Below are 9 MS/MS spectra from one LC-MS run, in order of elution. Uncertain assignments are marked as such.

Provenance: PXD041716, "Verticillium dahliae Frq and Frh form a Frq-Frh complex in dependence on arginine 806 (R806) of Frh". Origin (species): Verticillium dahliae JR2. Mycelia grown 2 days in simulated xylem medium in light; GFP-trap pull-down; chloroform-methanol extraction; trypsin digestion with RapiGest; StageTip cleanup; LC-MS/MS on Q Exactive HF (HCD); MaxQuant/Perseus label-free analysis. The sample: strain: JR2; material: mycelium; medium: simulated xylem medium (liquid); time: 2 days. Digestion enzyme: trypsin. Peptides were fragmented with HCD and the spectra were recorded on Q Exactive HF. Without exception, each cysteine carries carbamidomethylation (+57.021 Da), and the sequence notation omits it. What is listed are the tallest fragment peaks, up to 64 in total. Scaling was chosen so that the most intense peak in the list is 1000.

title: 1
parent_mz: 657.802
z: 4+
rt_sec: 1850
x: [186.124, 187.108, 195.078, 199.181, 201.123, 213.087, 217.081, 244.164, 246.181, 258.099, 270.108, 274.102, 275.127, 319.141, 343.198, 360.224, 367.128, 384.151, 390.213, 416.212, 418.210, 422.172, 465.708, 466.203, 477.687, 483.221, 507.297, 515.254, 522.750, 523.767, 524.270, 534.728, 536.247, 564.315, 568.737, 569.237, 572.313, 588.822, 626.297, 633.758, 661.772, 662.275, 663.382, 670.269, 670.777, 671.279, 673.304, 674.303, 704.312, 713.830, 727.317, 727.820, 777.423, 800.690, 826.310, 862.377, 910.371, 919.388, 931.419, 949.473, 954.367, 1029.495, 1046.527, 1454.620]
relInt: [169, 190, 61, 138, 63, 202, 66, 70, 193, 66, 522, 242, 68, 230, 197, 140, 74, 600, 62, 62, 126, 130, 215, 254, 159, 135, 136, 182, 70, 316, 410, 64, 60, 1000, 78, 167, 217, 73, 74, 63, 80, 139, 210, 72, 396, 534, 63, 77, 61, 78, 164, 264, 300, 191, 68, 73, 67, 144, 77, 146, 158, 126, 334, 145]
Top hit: no peptide assigned
Neutral mass: 2627.179 Da

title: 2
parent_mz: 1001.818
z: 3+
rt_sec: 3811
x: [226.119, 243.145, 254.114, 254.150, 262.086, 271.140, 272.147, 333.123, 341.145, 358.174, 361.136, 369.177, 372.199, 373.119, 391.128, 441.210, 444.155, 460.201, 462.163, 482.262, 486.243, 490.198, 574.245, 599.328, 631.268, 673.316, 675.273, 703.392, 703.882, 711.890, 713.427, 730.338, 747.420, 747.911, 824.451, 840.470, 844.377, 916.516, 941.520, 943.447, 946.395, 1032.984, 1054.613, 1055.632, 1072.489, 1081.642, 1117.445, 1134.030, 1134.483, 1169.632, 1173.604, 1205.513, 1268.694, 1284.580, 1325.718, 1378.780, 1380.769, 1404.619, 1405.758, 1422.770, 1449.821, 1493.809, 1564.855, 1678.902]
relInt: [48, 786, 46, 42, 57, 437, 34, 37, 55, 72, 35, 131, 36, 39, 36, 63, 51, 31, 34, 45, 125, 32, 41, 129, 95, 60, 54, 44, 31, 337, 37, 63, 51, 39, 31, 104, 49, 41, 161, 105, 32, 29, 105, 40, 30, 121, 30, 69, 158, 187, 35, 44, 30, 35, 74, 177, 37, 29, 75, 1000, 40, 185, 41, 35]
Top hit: no peptide assigned
Neutral mass: 3002.432 Da

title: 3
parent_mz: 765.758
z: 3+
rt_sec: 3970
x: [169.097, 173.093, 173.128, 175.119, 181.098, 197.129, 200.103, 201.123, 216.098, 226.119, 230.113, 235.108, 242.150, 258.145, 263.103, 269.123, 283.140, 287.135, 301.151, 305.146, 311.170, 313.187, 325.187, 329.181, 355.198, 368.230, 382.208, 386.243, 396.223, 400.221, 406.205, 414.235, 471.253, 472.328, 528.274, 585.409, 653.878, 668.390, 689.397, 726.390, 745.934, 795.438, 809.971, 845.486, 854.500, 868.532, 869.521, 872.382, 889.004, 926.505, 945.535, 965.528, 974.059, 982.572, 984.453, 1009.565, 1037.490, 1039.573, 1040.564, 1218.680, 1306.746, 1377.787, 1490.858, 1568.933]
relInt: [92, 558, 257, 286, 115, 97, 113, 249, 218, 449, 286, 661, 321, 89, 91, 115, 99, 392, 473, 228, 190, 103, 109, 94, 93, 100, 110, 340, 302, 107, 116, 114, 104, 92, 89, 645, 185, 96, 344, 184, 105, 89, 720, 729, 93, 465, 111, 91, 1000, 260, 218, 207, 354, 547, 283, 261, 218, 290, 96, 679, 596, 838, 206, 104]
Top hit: unidentified
Neutral mass: 2294.252 Da

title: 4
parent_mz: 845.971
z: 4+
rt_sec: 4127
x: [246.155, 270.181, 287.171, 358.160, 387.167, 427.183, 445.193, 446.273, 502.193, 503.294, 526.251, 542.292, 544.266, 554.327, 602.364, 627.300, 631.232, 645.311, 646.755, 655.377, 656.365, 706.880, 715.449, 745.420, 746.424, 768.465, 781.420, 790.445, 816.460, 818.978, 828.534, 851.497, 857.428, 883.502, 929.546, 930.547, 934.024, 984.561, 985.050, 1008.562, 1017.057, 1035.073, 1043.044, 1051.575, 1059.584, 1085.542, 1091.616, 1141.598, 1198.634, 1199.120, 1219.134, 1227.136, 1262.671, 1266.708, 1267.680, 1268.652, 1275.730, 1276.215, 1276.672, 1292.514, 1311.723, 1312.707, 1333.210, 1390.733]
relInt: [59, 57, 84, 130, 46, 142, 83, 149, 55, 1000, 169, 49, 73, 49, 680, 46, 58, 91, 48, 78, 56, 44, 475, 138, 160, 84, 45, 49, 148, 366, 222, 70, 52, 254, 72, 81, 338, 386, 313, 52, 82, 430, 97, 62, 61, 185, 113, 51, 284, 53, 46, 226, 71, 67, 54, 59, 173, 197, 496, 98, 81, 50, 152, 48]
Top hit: no peptide assigned
Neutral mass: 3379.855 Da

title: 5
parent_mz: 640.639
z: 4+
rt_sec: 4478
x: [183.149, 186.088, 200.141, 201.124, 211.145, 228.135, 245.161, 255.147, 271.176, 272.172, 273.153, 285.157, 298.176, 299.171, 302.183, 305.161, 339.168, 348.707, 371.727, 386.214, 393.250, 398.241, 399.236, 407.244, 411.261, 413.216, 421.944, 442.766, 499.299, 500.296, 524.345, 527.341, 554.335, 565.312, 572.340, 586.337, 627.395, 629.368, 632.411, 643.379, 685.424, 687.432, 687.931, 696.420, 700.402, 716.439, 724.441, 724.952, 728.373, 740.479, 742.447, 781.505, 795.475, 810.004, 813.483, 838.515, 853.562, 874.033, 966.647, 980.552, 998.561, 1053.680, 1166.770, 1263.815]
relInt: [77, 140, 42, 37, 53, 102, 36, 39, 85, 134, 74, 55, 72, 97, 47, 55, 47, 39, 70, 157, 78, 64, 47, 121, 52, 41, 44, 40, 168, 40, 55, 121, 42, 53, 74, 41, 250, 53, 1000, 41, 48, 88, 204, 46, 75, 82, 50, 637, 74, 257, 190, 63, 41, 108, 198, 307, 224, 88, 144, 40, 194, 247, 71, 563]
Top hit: unknown
Neutral mass: 2558.527 Da

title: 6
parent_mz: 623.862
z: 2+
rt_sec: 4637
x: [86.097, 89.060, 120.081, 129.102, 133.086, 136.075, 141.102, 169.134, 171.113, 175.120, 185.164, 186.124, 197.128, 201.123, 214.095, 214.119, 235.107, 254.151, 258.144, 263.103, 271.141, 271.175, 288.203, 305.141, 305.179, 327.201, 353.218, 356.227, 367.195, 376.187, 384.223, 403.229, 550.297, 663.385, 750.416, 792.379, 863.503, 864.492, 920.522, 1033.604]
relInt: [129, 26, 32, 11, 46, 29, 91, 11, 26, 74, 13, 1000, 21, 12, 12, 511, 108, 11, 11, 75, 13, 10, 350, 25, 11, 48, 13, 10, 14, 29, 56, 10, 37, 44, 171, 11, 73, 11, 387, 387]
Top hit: unidentified
Neutral mass: 1245.709 Da

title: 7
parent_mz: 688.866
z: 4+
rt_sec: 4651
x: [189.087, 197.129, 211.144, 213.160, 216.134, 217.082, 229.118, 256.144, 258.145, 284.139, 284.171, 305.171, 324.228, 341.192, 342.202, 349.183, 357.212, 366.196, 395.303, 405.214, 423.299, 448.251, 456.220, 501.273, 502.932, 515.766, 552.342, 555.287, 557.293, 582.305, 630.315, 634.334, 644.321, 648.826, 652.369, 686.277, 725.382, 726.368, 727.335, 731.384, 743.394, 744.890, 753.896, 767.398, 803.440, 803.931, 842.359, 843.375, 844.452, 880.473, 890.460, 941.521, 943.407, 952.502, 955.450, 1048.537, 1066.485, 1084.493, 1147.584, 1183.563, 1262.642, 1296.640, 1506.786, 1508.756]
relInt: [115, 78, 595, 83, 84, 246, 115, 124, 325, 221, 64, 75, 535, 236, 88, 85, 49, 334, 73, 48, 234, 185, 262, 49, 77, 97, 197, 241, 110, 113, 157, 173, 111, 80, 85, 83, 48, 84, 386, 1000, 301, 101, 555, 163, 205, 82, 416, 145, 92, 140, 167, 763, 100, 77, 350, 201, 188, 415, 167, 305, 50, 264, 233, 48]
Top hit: unidentified
Neutral mass: 2751.435 Da

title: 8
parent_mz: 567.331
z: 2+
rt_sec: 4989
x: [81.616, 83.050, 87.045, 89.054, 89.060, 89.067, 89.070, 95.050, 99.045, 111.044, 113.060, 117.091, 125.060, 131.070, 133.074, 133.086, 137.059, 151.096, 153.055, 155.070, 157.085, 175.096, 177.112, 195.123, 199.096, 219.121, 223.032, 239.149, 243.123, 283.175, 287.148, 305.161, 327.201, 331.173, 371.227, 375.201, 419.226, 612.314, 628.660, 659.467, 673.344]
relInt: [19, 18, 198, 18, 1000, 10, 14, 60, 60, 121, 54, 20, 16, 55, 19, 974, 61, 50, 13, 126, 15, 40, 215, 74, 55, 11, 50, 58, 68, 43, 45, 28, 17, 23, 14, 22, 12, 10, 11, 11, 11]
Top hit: no peptide assigned
Neutral mass: 1132.647 Da

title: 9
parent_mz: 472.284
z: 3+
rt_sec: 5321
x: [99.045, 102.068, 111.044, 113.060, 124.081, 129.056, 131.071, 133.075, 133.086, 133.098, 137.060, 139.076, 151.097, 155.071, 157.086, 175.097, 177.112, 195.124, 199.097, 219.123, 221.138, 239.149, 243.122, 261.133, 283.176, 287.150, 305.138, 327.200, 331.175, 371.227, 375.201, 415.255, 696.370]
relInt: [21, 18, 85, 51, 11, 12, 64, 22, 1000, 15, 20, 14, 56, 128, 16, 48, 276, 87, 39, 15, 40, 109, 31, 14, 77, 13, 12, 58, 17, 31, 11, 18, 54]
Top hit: none found
Neutral mass: 1413.830 Da